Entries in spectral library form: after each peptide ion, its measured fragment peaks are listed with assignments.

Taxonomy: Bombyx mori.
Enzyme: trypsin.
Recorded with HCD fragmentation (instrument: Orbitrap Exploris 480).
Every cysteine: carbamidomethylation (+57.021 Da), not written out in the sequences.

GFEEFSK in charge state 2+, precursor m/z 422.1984
120.081;100 "Imm-F"
177.103;86 "a2"
639.300;28 "y5"
234.145;23 "y2"
136.076;17
129.103;17 "y1-H2O"
381.214;16 "y3"
619.325;16
147.113;16 "y1"
199.181;15
621.290;13 "y5-H2O"
205.098;10 "b2"
259.092;10 "internal EE"
510.257;10 "y4"
566.296;8
130.087;8 "y1-NH3"
216.135;6 "y2-H2O"
102.055;6 "Imm-E"
492.247;6 "y4-H2O"
249.160;5
249.124;4 "internal FE-CO"
548.286;4
232.076;4
175.120;4
732.410;4
345.157;4
110.072;3
241.082;3 "internal EE-H2O"
258.145;3
207.113;3 "internal FS-CO"
275.172;3
277.120;3 "internal FE"
159.077;3
406.161;3 "internal FEE"
231.095;2
227.176;2
388.256;2
679.383;2
388.152;2 "internal FEE-H2O"
254.150;2
257.162;2
235.108;2 "internal FS"
363.204;2 "y3-H2O"
204.135;2
583.273;2
120.090;2
233.166;2
603.278;2
242.151;1
145.098;1
185.129;1
321.156;1
475.179;1
143.118;1
195.077;1
437.251;1
173.129;1
197.129;1
630.323;1
362.185;1
279.135;1
101.107;1 "Imm-K"
128.107;1
696.354;1
Assignment confidence: 0.99

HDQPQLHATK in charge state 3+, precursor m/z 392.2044
129.102;100 "y1-H2O"
147.113;76 "y1"
130.087;71 "y1-NH3"
381.153;70 "b3"
363.141;50 "b3-H2O"
253.094;49 "b2"
209.104;46 "internal HA"
251.151;39 "internal LH"
336.688;38
319.197;34 "y3"
217.096;30
175.120;28
456.259;24 "y4"
248.120;23
428.709;23 "b7++"
606.263;22 "b5"
327.684;22
136.076;22
133.061;20
373.548;18
535.309;18
166.062;18
373.213;18
248.161;18 "y2"
228.634;18 "y4++"
387.200;17
181.109;17 "internal HA-CO"
569.339;16 "y5"
719.351;16 "b6"
414.713;15
794.451;15 "y7"
495.234;14
223.109;14
397.731;12 "y7++"
386.531;11 "precursor-NH3+++"
322.189;10 "internal LHA"
438.244;10 "y4-H2O"
226.121;10 "internal QP"
380.188;10
234.124;10
310.152;9 "internal HAT"
246.182;9
533.271;9
423.235;9 "internal LHAT"
406.200;8
244.094;8 "internal DQ"
680.374;8 "y6-NH3"
422.727;8
129.114;8
672.361;8
508.257;8
280.152;7
262.148;7
337.152;7
702.330;7 "b6-NH3"
472.265;6
464.720;6
685.309;6
303.635;6 "b5++"
895.488;6
214.591;6
644.340;6
336.169;6
143.119;6
Assignment confidence: 0.95
Competing matches: HDQPQLHTAK - 0.05

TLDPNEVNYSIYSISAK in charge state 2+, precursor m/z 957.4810
893.418;100
187.145;40 "a2"
1145.587;34 "y10"
341.146;29 "internal PNE"
322.188;26
305.183;22 "y3"
868.481;22 "y8"
212.103;22 "internal PN"
1244.656;19 "y11"
668.363;19 "y6"
505.300;16 "y5"
1031.544;14 "y9"
215.139;13 "b2"
535.183;13
456.173;13 "internal DPNE"
793.401;12 "y14++ isotope"
330.167;11 "b3"
440.216;11 "internal LDPN"
372.120;10
1584.798;10 "y14"
507.189;9
175.119;9
792.900;9 "y14++"
1373.702;8 "y12"
504.296;8
781.451;8 "y7"
310.177;7
418.268;6 "y4"
555.243;6
244.093;6 "internal NE"
327.130;6 "internal DPN"
218.151;6 "y2"
670.304;6 "b6"
1488.739;5 "y13 isotope"
1487.744;5 "y13"
395.194;5
568.295;5
669.378;5
537.232;4
185.093;4 "internal DP-CO"
554.258;4 "internal PNEVN"
184.109;4 "internal PN-CO"
940.446;4
343.160;4 "internal NEV"
784.392;4 "y14-NH3++"
866.396;4 "b8-NH3"
769.372;4 "b7"
717.324;3 "internal PNEVNY"
213.086;3 "internal DP"
412.220;3
766.395;3
428.176;3
390.131;3
939.422;3
489.197;3
313.154;3
1699.831;3 "y15"
1128.569;3 "y10-NH3"
460.221;3
167.082;3
342.143;3
648.266;3
929.479;3
832.349;3
Assignment confidence: 0.99

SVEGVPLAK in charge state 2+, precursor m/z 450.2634
159.113;100 "a2"
428.288;42 "y4"
713.421;22 "y7"
187.108;19 "b2"
218.151;11 "y2"
175.119;10
129.103;9 "y1-H2O"
584.380;9 "y6"
120.081;9
136.076;8
282.182;8 "internal PLA"
211.145;6 "internal PL"
274.188;6
147.113;5 "y1"
695.410;5 "y7-H2O"
114.092;5
420.766;5
173.129;5
183.150;5 "internal PL-CO"
102.055;4 "Imm-E"
159.094;4
700.356;4
201.124;4 "y2-NH3"
130.087;3 "y1-NH3"
514.276;3
158.093;3
429.235;3
331.236;3 "y3"
116.071;2
371.242;2
110.071;2
115.087;2
253.166;2
214.647;2 "y4++"
410.278;2 "y4-H2O"
286.141;2 "internal VEG"
187.072;2 "internal EG"
200.140;2 "y2-H2O"
567.313;2
322.189;2
240.135;2
244.165;2
101.071;2
365.182;2
527.358;2 "y5"
159.126;2
571.339;2
112.087;1
300.193;1
412.218;1
389.214;1
652.309;1
539.316;1
502.299;1
429.573;1
270.193;1
141.103;1
229.117;1 "internal VE"
478.267;1
221.128;1
762.378;1
665.365;1
496.280;1
438.275;1
Assignment confidence: 0.99